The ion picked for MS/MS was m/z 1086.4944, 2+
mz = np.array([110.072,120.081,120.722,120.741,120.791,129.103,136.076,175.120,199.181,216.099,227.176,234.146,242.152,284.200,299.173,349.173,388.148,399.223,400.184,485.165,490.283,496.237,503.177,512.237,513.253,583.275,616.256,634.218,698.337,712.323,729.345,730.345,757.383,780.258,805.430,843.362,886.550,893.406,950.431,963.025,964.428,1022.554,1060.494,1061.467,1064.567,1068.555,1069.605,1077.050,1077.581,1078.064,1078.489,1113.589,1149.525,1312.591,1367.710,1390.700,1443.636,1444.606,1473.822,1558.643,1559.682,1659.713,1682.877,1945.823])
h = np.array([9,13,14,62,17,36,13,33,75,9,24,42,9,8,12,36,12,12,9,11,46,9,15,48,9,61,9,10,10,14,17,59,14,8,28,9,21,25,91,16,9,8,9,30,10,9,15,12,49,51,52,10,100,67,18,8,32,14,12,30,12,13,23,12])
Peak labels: y10 = 1149.525, y8 = 950.431, a2 = 199.181, y11 = 1312.591, y5 = 583.275, y6 = 730.345, y9 = 1078.489, y4 = 512.237, y2 = 234.146, y3 = 349.173, y1-H2O = 129.103, y12 = 1443.636, y9-NH3 = 1061.467, y7 = 893.406, b2 = 227.176, b7 = 729.345, b7-NH3 = 712.323, Imm-Y = 136.076, Imm-F = 120.081, y14 = 1659.713, b4 = 399.223, internal GDNT = 388.148, internal IGDN = 400.184, b5-NH3 = 496.237, b8-NH3 = 843.362, internal NT = 216.099, b3 = 284.200
What it could be:
1. IIGDNTDMYAQGYFAYDSK (99%)
Share of listed intensity explained: 58%
Backbone bonds with an ion: 15 of 18
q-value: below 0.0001
Protein: Pyruvate:ferredoxin oxidoreductase (poR, Q726T1)
Neutral mass: 2170.974 Da

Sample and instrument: Species listed for the study: Nitratidesulfovibrio vulgaris str. Hildenborough and Methanococcus maripaludis S2. Sample details: material: whole cells; medium: CCMA medium, anaerobic, 37 °C; time: stationary phase. The proteins underwent trypsin digestion. Spectra were recorded on Orbitrap Exploris 480 using HCD fragmentation.